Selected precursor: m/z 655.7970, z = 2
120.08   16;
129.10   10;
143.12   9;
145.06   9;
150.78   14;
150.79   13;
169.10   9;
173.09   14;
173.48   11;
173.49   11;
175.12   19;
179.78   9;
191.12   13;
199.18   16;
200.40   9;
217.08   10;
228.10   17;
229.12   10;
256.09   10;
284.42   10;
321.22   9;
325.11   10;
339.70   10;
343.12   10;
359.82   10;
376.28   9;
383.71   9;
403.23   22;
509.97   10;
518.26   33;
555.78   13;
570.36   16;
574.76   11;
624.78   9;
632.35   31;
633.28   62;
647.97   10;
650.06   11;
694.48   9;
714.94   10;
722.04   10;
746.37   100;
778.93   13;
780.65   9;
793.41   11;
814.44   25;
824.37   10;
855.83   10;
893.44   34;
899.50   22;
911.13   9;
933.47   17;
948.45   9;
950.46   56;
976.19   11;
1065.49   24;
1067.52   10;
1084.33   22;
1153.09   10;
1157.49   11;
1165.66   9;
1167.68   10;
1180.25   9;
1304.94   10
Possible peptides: {"GSTDGFLDDVER": "99%"}
Calculated monoisotopic mass: 1309.5786 Da
Matched intensity: 43%
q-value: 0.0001
Neutral mass: 1309.579 Da
Order not fixed by the main ion series: G1-S2, V10-E11
What each peak is: imm. F = 120.08, b2 = 145.06, y1 = 175.12, int. TD = 217.08, b3-H2O = 228.10, int. LD = 229.12, b4-H2O = 343.12, y3 = 403.23, y4 = 518.26, y10-H2O++ = 574.76, y5 = 633.28, y6 = 746.37, y7 = 893.44, y8 = 950.46, y9 = 1065.49

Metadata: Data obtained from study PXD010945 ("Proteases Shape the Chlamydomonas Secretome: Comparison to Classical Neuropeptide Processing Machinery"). The sample was taken from Chlamydomonas reinhardtii. Sample details: material: soluble secretome of mating gametes; extract: SDS-PAGE gel slice, tryptic digest. Digestion protease: trypsin. Note that the instrument was Orbitrap Fusion.